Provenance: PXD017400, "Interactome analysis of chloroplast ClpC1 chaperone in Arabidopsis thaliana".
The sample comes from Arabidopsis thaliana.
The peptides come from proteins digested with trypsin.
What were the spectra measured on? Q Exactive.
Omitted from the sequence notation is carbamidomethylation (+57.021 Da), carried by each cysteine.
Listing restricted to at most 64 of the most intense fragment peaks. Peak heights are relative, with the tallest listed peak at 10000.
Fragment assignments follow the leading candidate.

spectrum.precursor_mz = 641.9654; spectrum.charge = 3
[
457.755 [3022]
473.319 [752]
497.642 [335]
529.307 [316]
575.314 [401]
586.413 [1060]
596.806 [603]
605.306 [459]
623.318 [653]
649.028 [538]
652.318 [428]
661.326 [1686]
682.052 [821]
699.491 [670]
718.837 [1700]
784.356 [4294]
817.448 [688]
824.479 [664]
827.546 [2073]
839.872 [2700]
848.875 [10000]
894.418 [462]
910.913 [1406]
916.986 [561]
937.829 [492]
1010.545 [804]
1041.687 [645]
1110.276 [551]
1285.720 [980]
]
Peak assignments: 457.755 is y6(2+) | 596.806 is y8(2+) | 652.318 is y9-H2O(2+) | 661.326 is y9(2+) | 718.837 is y10(2+) | 784.356 is y11(2+) | 839.872 is y12-H2O(2+) | 848.875 is y12(2+)
Candidate: NIEMDEYDFLHWRR
Chance of being right: 0.90
Alternative assignments: none found
Modifications: none
Theoretical neutral mass: 1922.8734 Da
Precursor error: +0.5 ppm
Matched intensity: 61%